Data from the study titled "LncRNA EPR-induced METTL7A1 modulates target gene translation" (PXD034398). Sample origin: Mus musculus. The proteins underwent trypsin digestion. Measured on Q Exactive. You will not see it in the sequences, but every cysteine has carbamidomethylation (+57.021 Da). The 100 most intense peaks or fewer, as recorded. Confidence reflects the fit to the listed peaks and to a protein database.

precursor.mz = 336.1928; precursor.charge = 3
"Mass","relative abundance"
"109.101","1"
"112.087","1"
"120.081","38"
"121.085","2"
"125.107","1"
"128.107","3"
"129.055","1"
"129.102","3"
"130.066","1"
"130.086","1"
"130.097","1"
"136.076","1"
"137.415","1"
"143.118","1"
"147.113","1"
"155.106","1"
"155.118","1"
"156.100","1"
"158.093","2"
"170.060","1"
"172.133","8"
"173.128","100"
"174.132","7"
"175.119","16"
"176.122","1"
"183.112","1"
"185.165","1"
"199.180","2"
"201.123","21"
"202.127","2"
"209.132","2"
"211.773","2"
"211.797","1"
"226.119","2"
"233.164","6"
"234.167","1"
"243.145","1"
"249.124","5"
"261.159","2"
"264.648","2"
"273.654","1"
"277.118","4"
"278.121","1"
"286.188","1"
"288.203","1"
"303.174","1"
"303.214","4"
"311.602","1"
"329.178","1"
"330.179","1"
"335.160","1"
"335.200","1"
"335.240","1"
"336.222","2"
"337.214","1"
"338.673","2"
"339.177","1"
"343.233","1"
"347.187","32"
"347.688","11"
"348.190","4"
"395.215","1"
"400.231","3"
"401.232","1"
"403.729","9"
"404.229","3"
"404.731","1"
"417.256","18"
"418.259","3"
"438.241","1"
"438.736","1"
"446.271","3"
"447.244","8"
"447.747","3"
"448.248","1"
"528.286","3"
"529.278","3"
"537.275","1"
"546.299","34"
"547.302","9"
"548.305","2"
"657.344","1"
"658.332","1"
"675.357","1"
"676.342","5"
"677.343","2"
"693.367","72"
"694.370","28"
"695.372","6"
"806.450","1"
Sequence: ISLFENKR (0.99)
Modifications: none; Calculated mass: 1005.5607 Da; Precursor mass error: -4.1 ppm; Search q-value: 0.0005; Species: Mus musculus; Neutral mass: 1005.557 Da; Order not fixed by the main ion series: none
Assignments: 112.087 imm R-17, 120.081 imm F, 121.085 imm F iso1, 158.093 y1-17, 173.128 a2, 174.132 a2 iso1, 175.119 y1, 176.122 y1 iso1, 183.112 b2-18, 201.123 b2, 202.127 b2 iso1, 209.132 y3^2+, 233.164 int LF-28, 234.167 int LF-28 iso1, 243.145 int NK, 249.124 int FE-28, 261.159 int LF, 264.648 y4-18^2+, 273.654 y4^2+, 277.118 int FE, 278.121 int FE iso1, 286.188 y2-17, 303.214 y2, 330.179 int SLF-18, 338.673 y5-17^2+, 339.177 y5-17^2+ iso1, 347.187 y5^2+, 347.688 y5^2+ iso1, 348.190 int SLF, 395.215 y6-17^2+, 400.231 y3-17, 401.232 y3-17 iso1, 403.729 y6^2+, 404.229 y6^2+ iso1, 404.731 y6^2+ iso2, 417.256 y3, 418.259 y3 iso1, 438.241 y7-18^2+, 438.736 y7-17^2+, 447.244 y7^2+, 447.747 y7^2+ iso1, 448.248 y7^2+ iso2, 528.286 y4-18, 546.299 y4, 547.302 y4 iso1, 548.305 y4 iso2, 675.357 y5-18, 676.342 y5-17, 677.343 y5-17 iso1, 693.367 y5, 694.370 y5 iso1, 695.372 y5 iso2, 806.450 y6